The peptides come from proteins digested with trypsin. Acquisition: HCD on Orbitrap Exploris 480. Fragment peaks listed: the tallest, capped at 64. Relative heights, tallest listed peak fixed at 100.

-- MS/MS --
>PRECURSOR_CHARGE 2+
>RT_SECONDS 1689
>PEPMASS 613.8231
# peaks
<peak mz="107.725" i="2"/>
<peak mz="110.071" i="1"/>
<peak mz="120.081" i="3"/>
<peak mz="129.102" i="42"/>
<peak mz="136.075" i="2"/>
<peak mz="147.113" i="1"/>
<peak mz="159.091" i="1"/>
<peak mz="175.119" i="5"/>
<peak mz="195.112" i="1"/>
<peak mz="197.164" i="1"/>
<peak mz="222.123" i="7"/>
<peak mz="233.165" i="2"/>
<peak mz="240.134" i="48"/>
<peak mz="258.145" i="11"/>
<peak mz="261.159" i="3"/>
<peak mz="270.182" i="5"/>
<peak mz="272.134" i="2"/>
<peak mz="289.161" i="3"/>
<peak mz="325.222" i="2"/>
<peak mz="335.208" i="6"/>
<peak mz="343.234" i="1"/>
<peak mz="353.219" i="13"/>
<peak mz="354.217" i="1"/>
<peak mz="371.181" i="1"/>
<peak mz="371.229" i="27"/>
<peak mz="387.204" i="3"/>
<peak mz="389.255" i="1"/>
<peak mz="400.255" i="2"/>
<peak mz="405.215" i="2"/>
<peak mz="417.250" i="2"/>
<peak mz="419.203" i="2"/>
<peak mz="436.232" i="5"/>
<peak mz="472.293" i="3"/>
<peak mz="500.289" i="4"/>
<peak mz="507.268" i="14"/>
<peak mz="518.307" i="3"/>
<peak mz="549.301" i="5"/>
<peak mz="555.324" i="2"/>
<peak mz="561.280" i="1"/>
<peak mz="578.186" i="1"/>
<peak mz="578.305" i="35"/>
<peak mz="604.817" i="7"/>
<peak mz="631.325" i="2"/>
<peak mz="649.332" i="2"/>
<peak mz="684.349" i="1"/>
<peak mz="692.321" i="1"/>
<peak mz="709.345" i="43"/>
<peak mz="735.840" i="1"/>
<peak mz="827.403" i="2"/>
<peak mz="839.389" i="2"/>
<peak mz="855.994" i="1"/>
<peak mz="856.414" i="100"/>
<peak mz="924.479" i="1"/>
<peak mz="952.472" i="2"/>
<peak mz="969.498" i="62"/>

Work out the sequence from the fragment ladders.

Neutral mass 1225.632 Da (precursor m/z 613.8231, 2+).

y ions in order from the C-terminus, measured from water plus a proton (19.018):
y1 175.119: +156.101 = R
y2 289.161: +114.042 = N
y3 436.232: +147.071 = F
y4 507.268: +71.036 = A
y5 578.305: +71.037 = A
y6 709.345: +131.040 = M
y7 856.414: +147.069 = F
y8 969.498: +113.084 = L/I
Delta (MH+ - last y): 257.14 = possibly E + K, or R + T

From the N-terminus, the b series, with one proton (1.007) as its origin:
b2 258.145: +257.138 = possibly E + K, or R + T
b3 371.229: +113.084 = L/I
b5 649.332: +278.103 = possibly D + Y, or F + M

Reading, N- to C-terminus: <gap 257.138>LFMAAFNR (unresolved stretches are given as masses). Any L could be I.

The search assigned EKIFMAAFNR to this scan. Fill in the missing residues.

257.138 = EK (calculated 257.138)
Total: 1225.628 Da calculated, 1225.632 Da from the precursor.

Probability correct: 99%
Annotated peaks: {"120.08": "F immonium", "175.12": "y1", "233.17": "internal-IF-28", "240.13": "b2-18", "258.15": "b2", "261.16": "internal-IF", "272.13": "y2-17", "289.16": "y2", "343.23": "a3", "353.22": "b3-18", "371.23": "b3", "387.20": "b7-18^2+", "389.26": "internal-KIF", "419.20": "y3-17", "436.23": "y3", "500.29": "b4-18", "507.27": "y4", "549.30": "y9^2+", "561.28": "y5-17", "578.31": "y5", "604.82": "prec-18^2+", "631.33": "b5-18", "649.33": "b5", "692.32": "y6-17", "709.35": "y6", "839.39": "y7-17", "856.41": "y7", "952.47": "y8-17", "969.50": "y8"}